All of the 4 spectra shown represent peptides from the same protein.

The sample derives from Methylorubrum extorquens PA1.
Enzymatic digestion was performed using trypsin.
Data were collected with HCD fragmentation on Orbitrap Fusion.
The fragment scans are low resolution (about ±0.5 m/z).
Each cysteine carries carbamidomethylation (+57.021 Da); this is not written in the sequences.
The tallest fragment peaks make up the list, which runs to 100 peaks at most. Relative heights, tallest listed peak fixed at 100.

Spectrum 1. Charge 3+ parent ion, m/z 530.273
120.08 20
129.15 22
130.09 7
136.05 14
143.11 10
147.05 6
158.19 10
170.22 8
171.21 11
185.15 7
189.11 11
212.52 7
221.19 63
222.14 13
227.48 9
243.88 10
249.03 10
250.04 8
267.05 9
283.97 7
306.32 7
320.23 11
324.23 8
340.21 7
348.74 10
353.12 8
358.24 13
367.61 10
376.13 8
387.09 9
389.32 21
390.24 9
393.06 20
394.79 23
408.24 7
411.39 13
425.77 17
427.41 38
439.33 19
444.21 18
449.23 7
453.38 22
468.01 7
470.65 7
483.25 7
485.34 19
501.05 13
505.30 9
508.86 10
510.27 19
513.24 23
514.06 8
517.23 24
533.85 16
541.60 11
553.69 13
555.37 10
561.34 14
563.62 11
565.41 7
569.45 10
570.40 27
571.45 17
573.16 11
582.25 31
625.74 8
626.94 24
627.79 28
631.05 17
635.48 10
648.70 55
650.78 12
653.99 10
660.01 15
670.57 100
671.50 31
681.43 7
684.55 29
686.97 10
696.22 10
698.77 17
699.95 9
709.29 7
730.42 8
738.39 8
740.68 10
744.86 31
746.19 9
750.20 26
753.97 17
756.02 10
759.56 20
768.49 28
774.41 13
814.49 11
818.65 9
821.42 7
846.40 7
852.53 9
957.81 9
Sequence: QRAEPWHLYNFK - 0.99
Fragment assignments: immonium F = 120.08; immonium Y = 136.05; y1 = 147.05; y3 = 408.24; y6++ = 411.39; b7++ = 453.38; b4 = 485.34; b5-NH3 = 565.41; b5 = 582.25; b10++ = 648.70; y5 = 684.55; b6 = 768.49; y6 = 821.42

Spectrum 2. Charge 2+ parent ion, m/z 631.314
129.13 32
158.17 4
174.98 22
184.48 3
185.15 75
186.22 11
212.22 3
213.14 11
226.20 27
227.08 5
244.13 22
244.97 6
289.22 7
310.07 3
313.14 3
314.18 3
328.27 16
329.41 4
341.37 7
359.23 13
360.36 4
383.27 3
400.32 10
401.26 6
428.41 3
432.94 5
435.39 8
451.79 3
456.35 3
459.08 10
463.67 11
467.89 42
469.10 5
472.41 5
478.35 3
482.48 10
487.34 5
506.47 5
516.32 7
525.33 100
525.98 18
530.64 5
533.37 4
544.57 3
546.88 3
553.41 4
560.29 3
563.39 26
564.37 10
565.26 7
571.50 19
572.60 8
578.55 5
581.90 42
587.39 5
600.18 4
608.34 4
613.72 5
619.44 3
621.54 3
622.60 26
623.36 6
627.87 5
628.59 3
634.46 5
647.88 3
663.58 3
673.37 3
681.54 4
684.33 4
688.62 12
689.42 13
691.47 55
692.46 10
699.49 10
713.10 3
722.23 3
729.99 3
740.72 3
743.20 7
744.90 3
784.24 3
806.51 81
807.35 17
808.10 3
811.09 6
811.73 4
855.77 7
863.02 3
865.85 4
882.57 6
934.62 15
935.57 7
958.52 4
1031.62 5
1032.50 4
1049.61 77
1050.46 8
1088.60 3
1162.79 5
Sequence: VIDKDGAGAMER - 0.99
Fragment assignments: y1-NH3 = 158.17; a2 = 185.15; b2 = 213.14; b3 = 328.27; a4 = 428.41; y3 = 435.39; b4 = 456.35; y9-H2O++ = 459.08; y9++ = 467.89; y4 = 506.47; y10++ = 525.33; b5-H2O = 553.41; y5 = 563.39; y5 iso1 = 564.37; b5 = 571.50; b5 iso1 = 572.60; y11++ = 581.90; precursor-H2O++ = 622.60; b6 = 628.59; y6 = 634.46; y7-H2O = 673.37; b7-H2O = 681.54; y7 = 691.47; y7 iso1 = 692.46; b7 = 699.49; y8 = 806.51; y8 iso1 = 807.35; y9 = 934.62; y9 iso1 = 935.57; b10 = 958.52; y10-H2O = 1031.62; y10 = 1049.61; y10 iso1 = 1050.46

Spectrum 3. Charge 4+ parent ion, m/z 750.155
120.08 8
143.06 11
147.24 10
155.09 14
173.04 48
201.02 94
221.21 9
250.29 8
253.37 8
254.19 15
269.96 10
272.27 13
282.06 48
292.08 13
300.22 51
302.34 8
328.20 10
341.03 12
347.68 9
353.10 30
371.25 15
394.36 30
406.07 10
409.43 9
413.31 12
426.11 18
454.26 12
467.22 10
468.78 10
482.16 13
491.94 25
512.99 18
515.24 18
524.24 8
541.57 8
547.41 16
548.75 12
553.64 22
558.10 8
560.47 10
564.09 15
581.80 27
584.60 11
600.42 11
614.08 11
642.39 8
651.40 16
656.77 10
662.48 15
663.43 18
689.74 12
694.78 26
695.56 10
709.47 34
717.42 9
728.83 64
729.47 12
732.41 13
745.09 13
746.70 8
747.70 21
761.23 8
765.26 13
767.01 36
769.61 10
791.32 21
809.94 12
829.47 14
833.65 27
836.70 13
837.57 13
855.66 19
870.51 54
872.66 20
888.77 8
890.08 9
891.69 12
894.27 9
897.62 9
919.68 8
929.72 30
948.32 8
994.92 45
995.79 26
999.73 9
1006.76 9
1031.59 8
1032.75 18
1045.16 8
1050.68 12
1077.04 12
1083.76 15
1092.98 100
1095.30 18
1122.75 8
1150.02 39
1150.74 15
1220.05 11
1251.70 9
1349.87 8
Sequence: EAVAEAENPVMLYSIGKDSSVLLHLALK - 0.99
Fragment assignments: y1 = 147.24; a2 = 173.04; b2 = 201.02; a3 = 272.27; b3 = 300.22; b4 = 371.25; y6 = 694.78; b13++ = 709.47; y20+++ = 728.83; y14++ = 747.70; y21+++ = 767.01; y15++ = 791.32; y16++ = 872.66; y8-H2O = 888.77; y18++ = 994.92; y20++ = 1092.98; y21++ = 1150.02; y25++ = 1349.87

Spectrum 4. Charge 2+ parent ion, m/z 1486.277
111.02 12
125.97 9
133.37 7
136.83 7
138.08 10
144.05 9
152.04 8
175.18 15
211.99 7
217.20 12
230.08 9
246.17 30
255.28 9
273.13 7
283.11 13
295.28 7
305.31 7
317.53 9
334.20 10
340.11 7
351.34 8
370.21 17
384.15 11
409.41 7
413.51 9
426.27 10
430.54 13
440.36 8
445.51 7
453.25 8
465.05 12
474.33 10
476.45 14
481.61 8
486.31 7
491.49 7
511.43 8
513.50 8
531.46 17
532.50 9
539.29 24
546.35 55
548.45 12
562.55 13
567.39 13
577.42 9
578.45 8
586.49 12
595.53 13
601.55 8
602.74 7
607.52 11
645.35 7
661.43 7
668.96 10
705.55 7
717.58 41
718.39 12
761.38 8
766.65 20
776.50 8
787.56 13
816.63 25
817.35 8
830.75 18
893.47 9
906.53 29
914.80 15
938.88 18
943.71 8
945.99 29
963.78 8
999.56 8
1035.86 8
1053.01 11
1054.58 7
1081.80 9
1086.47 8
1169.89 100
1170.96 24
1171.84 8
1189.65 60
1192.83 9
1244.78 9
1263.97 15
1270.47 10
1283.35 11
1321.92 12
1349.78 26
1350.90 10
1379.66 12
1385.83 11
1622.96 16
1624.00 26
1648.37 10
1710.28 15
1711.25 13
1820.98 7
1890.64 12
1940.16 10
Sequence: TLGCYPLTGAVESPAATLPEIIGETLAAR - 0.99
Fragment assignments: y1 = 175.18; y2 = 246.17; y3 = 317.53; y4 = 430.54; y5-H2O = 513.50; y5 = 531.46; a5 = 567.39; b5-H2O = 577.42; b5 = 595.53; y7 = 717.58; y7 iso1 = 718.39; b7-H2O = 787.56; y8 = 830.75; b8 = 906.53; y9 = 943.71; b9 = 963.78; y10-H2O = 1054.58; y11 = 1169.89; y11 iso1 = 1170.96; y24++ = 1189.65; b12-H2O = 1244.78; a13 = 1321.92; b13 = 1349.78; b13 iso1 = 1350.90; y27++ = 1379.66; y16 = 1622.96; y17 = 1710.28; y17 iso1 = 1711.25; y18-H2O = 1820.98

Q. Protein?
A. Sulfate adenylyltransferase subunit 2 (cysD, A9W4X2).

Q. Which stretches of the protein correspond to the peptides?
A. EAVAEAENPVMLYSIGKDSSVLLHLALK (29-56), QRAEPWHLYNFK (170-181), TLGCYPLTGAVESPAATLPEIIGETLAAR (255-283), VIDKDGAGAMER (291-302).

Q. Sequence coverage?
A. Of 309 residues, they cover 81 (26%).